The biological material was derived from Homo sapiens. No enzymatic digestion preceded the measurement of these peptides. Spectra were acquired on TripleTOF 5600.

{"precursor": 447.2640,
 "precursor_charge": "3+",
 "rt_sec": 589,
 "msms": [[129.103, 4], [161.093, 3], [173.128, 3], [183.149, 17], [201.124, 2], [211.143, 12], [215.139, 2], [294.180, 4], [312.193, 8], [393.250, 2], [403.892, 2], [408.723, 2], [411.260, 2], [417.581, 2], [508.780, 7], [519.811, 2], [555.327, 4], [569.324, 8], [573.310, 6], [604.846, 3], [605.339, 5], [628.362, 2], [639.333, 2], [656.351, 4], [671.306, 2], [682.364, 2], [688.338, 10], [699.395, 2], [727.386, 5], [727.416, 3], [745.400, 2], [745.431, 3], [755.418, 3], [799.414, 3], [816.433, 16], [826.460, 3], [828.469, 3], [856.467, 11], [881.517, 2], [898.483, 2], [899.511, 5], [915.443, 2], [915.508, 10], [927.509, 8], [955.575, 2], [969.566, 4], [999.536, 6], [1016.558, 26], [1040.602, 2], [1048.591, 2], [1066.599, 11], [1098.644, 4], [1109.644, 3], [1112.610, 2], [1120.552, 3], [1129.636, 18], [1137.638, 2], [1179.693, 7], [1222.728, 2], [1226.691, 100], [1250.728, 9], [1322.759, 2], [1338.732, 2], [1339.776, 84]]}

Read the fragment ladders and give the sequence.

The precursor ion (m/z 447.2640, charge 3+) has a neutral mass of 1338.770 Da.

Series: y; read from: C-terminus; start: water plus a proton (19.018):
y2 161.093: +142.075 = a gap consistent with A + A
y? 573.310: +412.217 = residues left unassigned
y? 688.338: +115.028 = D
y? 816.433: +128.095 = K
y? 915.508: +99.075 = V
y? 1016.558: +101.050 = T
y? 1129.636: +113.078 = L/I
y? 1226.691: +97.055 = P
From the final y ion to the full peptide (MH+): 113.09 = L/I

Series: b; read from: N-terminus; start: a proton (1.007):
b2 211.143: +210.136 = possibly L/I + P
b? 1179.693: +968.550 = residues left unassigned
b? 1250.728: +71.035 = A
Taking water and the last b ion from MH+ leaves 71.04 = A

The steps fix LPLTVKD{412.217}AA, where a mass stands for residues that they leave open. Leu and Ile weigh the same, so both are written L.

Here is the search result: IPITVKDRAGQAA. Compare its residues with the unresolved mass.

RAGQ weighs 412.218, for the gap of 412.217.
Calculated mass 1338.762 Da; observed 1338.770 Da.

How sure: high, 99%
Peak assignments: 161.09 is y2, 173.13 is TV-CO internal, 183.15 is a2, 201.12 is TV internal, 211.14 is b2, 215.14 is IT internal, 294.18 is PIT-H2O internal, 312.19 is PIT internal, 408.72 is y8^2, 411.26 is PITV internal, 508.78 is y10^2, 573.31 is y6, 604.85 is y12-H2O^2, 605.34 is y12-NH3^2, 671.31 is y7-NH3, 688.34 is y7, 799.41 is y8-NH3, 816.43 is y8, 898.48 is y9-NH3, 915.51 is y9, 999.54 is y10-NH3, 1016.56 is y10, 1112.61 is y11-NH3, 1129.64 is y11, 1179.69 is b11, 1222.73 is a12, 1226.69 is y12, 1250.73 is b12, 1339.78 is p